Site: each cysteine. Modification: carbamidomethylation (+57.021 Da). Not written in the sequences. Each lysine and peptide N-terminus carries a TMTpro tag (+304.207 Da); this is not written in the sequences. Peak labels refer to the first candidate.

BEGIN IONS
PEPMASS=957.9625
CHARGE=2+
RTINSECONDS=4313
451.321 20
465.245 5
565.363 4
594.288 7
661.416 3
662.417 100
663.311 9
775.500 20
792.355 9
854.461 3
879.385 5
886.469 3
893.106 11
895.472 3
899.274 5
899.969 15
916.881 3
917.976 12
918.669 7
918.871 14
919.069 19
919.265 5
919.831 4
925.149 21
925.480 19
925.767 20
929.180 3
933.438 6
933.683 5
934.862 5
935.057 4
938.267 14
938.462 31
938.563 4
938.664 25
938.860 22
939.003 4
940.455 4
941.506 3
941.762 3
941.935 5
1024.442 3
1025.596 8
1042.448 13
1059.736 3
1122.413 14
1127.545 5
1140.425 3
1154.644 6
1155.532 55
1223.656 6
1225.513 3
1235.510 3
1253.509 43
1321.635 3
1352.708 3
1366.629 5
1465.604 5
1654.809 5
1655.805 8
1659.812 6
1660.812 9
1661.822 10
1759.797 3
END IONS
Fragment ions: 451.321 (y1+); 465.245 (b1+); 565.363 (y2+); 594.288 (b2+); 662.417 (y3+); 663.311 (b3-H3PO4+); 775.500 (y4+); 792.355 (b4-H3PO4+); 879.385 (b5-H3PO4+); 938.563 (y5+); 1025.596 (y6+); 1042.448 (b6-H3PO4+); 1122.413 (b6-H2O+); 1140.425 (b6+); 1154.644 (y7+); 1155.532 (b7-H3PO4+); 1223.656 (y8-H3PO4+); 1225.513 (a7+); 1235.510 (b7-H2O+); 1253.509 (b7+); 1321.635 (y8+); 1352.708 (y9-H3PO4+); 1366.629 (b9-H3PO4+)
Candidate: CES(ph)ESYLPNK
Conf.: near certain
Modifications: phosphorylation on S3; Intensity explained: 49%; Bonds covered: 9 of 9; Order not fixed by the main ion series: none

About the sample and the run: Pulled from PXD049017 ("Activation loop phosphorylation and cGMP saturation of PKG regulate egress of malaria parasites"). Sample origin: Plasmodium falciparum 3D7. The study examines how stimulation loop phosphorylation (T695) and cGMP binding regulate the Plasmodium falciparum cGMP-dependent protein kinase PKG during egress. Schizonts from a PKG-GFP control line and rapamycin-treated T695A and T695E mutant lines were synchronised with compound 2, released for 15 minutes, and profiled by TMTpro 18-plex phosphoproteomics. All conditions are mixed in each run. The sample: strain: 3D7; material: schizonts; treatment: compound 2 for 2 h then washout for 15 min; extract: phosphopeptides (SMOAC TiO2 and Fe-NTA), high pH reversed-phase fraction; tmt mix: PKG-GFP control, pkg T695A and pkg T695E lines (rapamycin treated), 3 biological x 2 technical replicates; fraction: 4. Proteins were digested with trypsin. Tandem mass spectra were obtained on Orbitrap Eclipse by means of CID fragmentation.